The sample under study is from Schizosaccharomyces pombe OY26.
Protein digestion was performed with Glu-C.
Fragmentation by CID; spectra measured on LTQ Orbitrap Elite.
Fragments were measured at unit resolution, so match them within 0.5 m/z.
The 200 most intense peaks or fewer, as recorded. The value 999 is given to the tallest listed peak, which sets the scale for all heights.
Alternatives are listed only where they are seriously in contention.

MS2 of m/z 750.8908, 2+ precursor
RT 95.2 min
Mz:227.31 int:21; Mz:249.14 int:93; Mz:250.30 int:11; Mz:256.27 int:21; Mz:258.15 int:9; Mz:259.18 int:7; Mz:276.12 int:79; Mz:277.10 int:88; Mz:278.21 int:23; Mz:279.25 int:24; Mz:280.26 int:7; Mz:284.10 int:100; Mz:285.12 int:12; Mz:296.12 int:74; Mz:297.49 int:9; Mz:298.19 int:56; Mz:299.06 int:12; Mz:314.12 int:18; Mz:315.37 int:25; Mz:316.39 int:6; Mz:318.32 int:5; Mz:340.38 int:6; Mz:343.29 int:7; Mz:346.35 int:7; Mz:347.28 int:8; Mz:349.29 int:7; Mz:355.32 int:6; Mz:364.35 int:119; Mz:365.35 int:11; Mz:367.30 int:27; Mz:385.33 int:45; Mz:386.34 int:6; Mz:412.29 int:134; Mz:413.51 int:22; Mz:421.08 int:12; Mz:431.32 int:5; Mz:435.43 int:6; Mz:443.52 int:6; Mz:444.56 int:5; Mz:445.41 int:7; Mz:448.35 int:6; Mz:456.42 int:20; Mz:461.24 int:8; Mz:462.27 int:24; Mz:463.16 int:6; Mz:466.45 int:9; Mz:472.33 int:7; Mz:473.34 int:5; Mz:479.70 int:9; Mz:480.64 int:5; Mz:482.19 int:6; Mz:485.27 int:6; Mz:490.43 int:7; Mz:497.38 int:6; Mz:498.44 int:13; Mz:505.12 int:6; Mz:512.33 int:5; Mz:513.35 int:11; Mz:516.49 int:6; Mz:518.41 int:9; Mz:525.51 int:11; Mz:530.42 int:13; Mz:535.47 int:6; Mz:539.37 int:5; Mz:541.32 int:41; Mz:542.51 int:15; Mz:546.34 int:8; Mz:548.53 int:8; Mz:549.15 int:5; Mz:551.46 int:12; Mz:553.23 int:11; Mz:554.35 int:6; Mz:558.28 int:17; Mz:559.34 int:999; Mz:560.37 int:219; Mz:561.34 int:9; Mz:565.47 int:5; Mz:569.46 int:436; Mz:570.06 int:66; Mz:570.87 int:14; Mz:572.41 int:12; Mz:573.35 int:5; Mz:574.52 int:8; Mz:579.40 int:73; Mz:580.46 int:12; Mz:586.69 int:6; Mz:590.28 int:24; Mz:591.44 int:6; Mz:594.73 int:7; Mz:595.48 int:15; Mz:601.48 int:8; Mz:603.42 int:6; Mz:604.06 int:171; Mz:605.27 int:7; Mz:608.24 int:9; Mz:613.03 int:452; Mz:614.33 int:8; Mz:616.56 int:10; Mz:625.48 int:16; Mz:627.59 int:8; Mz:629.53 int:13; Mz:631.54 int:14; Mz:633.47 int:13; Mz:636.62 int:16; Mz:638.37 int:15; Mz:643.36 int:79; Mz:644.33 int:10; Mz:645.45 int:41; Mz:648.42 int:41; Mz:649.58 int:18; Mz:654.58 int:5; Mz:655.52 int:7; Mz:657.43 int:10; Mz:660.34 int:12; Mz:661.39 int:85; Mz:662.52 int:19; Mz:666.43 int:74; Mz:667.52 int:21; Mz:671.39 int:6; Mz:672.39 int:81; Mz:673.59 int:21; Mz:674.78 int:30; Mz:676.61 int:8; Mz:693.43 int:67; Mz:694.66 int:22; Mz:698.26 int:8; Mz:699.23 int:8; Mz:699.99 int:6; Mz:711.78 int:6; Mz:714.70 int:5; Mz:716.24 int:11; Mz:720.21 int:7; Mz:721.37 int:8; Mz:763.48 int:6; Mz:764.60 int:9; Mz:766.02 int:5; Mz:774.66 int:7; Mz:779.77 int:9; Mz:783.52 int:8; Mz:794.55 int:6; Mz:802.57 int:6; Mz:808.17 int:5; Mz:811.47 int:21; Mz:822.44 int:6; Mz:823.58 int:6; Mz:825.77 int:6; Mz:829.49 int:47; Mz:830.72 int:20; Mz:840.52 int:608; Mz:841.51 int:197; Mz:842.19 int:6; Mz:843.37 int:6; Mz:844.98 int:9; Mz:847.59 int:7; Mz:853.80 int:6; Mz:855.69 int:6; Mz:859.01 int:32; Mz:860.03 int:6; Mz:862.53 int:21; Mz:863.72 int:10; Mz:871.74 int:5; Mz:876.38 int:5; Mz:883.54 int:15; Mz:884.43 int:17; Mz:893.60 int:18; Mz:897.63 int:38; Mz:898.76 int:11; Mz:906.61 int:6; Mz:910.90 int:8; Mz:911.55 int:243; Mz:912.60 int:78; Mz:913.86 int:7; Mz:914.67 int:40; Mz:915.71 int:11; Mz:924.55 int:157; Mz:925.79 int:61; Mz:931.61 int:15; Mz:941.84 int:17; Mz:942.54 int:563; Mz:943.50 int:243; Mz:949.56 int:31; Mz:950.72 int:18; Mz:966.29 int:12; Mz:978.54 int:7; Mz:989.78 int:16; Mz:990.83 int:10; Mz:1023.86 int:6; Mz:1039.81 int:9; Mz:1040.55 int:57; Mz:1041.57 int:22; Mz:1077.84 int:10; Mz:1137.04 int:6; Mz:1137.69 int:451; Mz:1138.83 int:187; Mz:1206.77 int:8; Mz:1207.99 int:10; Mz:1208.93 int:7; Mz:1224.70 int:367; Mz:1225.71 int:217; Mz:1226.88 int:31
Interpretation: YLSPEAPALPWKE 0.99
Chemical formula: C72H105N15O20; Explained intensity: 73%; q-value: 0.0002; From protein: Saccharopine dehydrogenase [NADP(+), L-glutamate-forming] (lys9, O59711); Stretches of unproven order: Y1-L2, P7-A8, K12-E13
Matched peaks: a2 = 249.14; y2 = 276.12; b2 = 277.10; b3 = 364.35; b3+i = 365.35; y3 = 462.27; y3+i = 463.16; y4-H2O = 541.32; y4-H2O+i = 542.51; y4 = 559.34; y4+i = 560.37; y10²⁺ = 569.46; b5 = 590.28; b5+i = 591.44; y11-H2O²⁺ = 604.06; y11²⁺ = 613.03; b6-H2O = 643.36; b6-H2O+i = 644.33; b6 = 661.39; b6+i = 662.52; y5 = 672.39; y5+i = 673.59; b8-H2O = 811.47; b8 = 829.49; y7 = 840.52; y7+i = 841.51; y8 = 911.55; y8+i = 912.60; b9-H2O = 924.55; b9 = 942.54; b9+i = 943.50; y9 = 1040.55; y9+i = 1041.57; y10 = 1137.69; y10+i = 1138.83; y11 = 1224.70; b11 = 1225.71; b11+i = 1226.88